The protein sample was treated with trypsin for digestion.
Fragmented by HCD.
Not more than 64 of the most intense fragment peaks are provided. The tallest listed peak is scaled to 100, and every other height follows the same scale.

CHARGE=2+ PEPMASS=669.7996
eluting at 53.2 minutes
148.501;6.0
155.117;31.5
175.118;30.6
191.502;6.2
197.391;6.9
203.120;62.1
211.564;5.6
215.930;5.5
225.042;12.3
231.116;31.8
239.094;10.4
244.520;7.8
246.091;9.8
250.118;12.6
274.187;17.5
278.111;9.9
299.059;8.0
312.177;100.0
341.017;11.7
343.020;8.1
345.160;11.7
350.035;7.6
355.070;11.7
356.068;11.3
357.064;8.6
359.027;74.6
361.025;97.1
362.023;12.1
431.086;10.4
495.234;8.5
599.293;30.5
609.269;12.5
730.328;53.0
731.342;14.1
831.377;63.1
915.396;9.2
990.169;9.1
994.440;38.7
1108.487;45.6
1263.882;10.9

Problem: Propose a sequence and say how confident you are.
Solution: VMNYTMTADHR (99%)

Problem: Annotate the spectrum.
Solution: 312.177 is y2 | 831.377 is y7 | 203.120 is a2 | 730.328 is y6 | 1108.487 is y9 | 994.440 is y8 | 231.116 is b2 | 175.118 is y1 | 599.293 is y5 | 250.118 is internal NY-CO | 609.269 is b5 | 345.160 is b3 | 278.111 is internal NY | 246.091 is internal MN

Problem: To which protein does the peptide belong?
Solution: Dihydrolipoamide acetyltransferase component of pyruvate dehydrogenase complex (AZI87_10355, A0A162H3B4, Bdellovibrio bacteriovorus), residues 511 to 521 (shared; other genes: 2).